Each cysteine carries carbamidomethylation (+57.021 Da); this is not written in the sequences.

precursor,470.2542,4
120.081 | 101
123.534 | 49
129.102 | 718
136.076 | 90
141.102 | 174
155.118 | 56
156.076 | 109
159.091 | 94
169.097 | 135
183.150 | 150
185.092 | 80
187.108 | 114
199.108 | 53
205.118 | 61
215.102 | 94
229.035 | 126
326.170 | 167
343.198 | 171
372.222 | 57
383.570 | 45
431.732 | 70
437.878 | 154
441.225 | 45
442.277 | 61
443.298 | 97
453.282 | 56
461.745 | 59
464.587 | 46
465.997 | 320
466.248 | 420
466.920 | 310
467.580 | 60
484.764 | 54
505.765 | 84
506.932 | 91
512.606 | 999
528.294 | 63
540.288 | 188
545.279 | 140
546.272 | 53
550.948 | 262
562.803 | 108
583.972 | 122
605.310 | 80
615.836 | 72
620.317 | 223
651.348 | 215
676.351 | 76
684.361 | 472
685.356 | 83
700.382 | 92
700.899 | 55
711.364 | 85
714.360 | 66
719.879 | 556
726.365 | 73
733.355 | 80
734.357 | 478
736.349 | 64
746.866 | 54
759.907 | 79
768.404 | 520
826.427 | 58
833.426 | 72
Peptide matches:
  KVDPAKDRELWVREH (confidence 0.99)
Calculated mass: 1876.9908 Da | Cleavages seen: 10 of 14 | From protein: Growth arrest-specific protein 7 (GAS7, O60861) | Taxon: Homo sapiens | Precursor neutral mass: 1876.988 Da | Residues the ladder does not order: R8-L10, V12-E14
Peak labels:
ion	m/z
y(1) +H	156.076
y(4) +VRE	540.288
y(5) +W	726.365
y(8) 2+ +REL	562.803
y(9) 2+ +D	620.317
y(10) 2+ +K	684.361
y(11) 2+ +A	719.879
y(12) 2+ +P	768.404
y(12) 3+	512.606
y(13) 3+ +D	550.948
y(14) 3+ +V	583.972
b(3) +KVD	343.198
y(11)-NH3 2+	711.364
b(3)-NH3	326.170
precursor-NH3 4+	465.997
internal PA-CO	141.102
internal PA	169.097
internal VD-CO	187.108
internal VD	215.102
imm. W	159.091
precursor-NH3 4+ 13C	466.248

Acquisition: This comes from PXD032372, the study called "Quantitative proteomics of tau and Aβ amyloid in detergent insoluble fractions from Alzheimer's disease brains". Species of origin: Homo sapiens. Conditions of this sample: material: frontal cortex; clinical group: Alzheimer's disease. Proteins were digested with Lys-N. Spectra from Orbitrap Eclipse, fragmentation method HCD.